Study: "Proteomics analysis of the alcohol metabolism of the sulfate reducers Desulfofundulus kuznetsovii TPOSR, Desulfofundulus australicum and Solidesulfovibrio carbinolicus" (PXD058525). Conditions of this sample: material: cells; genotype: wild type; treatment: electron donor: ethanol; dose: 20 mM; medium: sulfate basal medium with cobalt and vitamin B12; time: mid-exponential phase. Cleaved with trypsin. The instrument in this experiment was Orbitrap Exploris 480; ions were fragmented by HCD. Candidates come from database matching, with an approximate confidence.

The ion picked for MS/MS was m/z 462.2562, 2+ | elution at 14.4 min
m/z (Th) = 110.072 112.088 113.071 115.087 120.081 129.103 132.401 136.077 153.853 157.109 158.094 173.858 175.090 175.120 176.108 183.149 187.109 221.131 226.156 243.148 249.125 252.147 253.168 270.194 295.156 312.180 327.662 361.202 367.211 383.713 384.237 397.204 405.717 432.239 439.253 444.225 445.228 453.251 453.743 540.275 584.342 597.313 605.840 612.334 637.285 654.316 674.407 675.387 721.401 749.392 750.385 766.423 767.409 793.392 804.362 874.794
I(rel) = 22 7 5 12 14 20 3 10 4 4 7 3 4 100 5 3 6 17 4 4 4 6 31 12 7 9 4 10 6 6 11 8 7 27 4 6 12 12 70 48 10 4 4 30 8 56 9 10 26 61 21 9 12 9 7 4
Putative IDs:
* LRNPMHR (98%)
PTMs: none
Molecular formula: C38H66N16O9S
Mass error: +6.4 ppm
Explained intensity: 66%
Bond coverage: 5 of 6
Source protein: sulfate adenylyltransferase (sat, A0A4P6HMC6)
Residues: 213-219
Measured neutral mass: 922.498 Da
Residues whose order the peaks leave open: P4-M5
Annotated peaks:
110.072,imm H
112.088,imm R-NH3
157.109,y1-H2O
158.094,y1-NH3
175.120,y1
253.168,b2-NH3
270.194,b2
295.156,y2-NH3
312.180,y2
327.662,y5^2
367.211,b3-NH3
384.237,b3
397.204,y6-NH3^2
405.717,y6^2
453.251,prec-H2O^2
453.743,prec-NH3^2
540.275,y4
612.334,b5
637.285,y5-NH3
654.316,y5
721.401,a6
749.392,b6
793.392,y6-NH3